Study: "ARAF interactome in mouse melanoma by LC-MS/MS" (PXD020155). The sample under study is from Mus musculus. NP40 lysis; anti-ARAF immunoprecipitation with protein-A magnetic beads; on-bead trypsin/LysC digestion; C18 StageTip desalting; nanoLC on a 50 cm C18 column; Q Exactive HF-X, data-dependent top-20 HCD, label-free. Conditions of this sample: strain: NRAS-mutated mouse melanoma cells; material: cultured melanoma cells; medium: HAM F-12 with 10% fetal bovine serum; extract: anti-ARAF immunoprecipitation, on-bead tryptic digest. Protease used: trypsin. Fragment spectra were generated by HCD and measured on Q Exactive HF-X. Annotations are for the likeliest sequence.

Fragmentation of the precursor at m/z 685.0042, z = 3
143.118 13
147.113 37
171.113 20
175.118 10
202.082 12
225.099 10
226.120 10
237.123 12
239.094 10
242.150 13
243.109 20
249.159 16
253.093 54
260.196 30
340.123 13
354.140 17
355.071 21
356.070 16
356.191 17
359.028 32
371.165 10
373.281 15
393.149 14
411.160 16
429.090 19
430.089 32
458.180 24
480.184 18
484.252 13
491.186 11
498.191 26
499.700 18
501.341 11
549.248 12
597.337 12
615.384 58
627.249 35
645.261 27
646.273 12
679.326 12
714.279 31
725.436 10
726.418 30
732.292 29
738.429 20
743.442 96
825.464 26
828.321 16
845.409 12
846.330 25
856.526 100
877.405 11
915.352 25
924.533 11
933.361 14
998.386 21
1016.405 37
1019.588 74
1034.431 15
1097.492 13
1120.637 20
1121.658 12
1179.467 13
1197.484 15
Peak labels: 856.526: y7, 743.442: y6, 1019.588: y8, 615.384: y5, 253.093: b2, 1016.405: b10-H2O, 147.113: y1, 627.249: b6-H2O, 714.279: b7-H2O, 260.196: y2, 726.418: y6-NH3, 732.292: b7, 645.261: b6, 498.191: b5, 846.330: b8, 915.352: b9-H2O, 458.180: b9-H2O^2, 243.109: internal QN, 1120.637: y9, 480.184: b5-H2O, 356.191: internal LQN, 828.321: b8-H2O, 411.160: b4, 1034.431: b10, 373.281: y3, 1197.484: b11, 393.149: b4-H2O, 933.361: b9, 484.252: internal LQNQ, 1179.467: b11-H2O, 242.150: internal LQ, 340.123: b3, 679.326: precursor-NH3^3, 202.082: internal SN, 501.341: y4, 371.165: internal QNQ, 225.099: a2
Top hit: DHSASFSNSTYLQNQLLK
Confidence: confident
PTMs: none | Molecular formula: C89H137N25O31 | Monoisotopic mass: 2051.9912 Da | Precursor error: -0.2 ppm | Share of listed intensity explained: 71% | Bond coverage: 16 of 17 | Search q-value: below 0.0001 | Protein: Myotubularin-related protein 13 (Sbf2, E9PXF8) | Position in protein: 1317-1334 | Neutral mass: 2051.991 Da | Order not shown by the fragments: D1-H2